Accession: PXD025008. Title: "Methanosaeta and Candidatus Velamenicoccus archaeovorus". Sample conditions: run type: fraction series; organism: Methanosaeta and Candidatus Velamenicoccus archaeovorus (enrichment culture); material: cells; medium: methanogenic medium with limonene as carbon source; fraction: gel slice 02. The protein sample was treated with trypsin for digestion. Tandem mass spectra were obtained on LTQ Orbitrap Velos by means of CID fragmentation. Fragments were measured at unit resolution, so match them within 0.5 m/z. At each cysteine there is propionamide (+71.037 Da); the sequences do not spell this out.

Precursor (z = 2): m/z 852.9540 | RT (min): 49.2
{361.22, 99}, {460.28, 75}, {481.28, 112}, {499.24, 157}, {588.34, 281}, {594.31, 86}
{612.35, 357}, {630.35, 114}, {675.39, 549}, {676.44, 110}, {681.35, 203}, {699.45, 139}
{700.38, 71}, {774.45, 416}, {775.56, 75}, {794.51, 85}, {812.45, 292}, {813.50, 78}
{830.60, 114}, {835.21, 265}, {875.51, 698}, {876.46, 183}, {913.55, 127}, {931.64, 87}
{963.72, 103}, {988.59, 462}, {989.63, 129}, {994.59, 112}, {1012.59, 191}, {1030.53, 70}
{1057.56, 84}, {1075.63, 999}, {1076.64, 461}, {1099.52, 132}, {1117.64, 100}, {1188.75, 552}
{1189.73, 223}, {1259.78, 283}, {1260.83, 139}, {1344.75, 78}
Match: TGEGTALSLTVSGAVVDK [0.99]
Precursor mass error: -0.4 ppm | Matched intensity: 88% | Bond coverage: 10 of 17 | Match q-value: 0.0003 | Measured neutral mass: 1703.893 Da | Order taken from the database: T1-T5, G13-A14, V16-K18
Fragment annotation:
* 361.22 = y3
* 460.28 = y4
* 588.34 = y6
* 675.39 = y7
* 774.45 = y8
* 875.51 = y9
* 988.59 = y10
* 1075.63 = y11
* 1188.75 = y12
* 1259.78 = y13
* 630.35 = b7
* 931.64 = b10
* 1030.53 = b11
* 1117.64 = b12
* 1344.75 = b15
* 1057.56 = y11-H2O
* 499.24 = b6-H2O
* 612.35 = b7-H2O
* 699.45 = b8-H2O
* 812.45 = b9-H2O
* 913.55 = b10-H2O
* 1012.59 = b11-H2O
* 1099.52 = b12-H2O
* 676.44 = y7 iso1
* 700.38 = b8-H2O iso1
* 775.56 = y8 iso1
* 813.50 = b9-H2O iso1
* 876.46 = y9 iso1
* 989.63 = y10 iso1
* 1076.64 = y11 iso1
* 1189.73 = y12 iso1
* 1260.83 = y13 iso1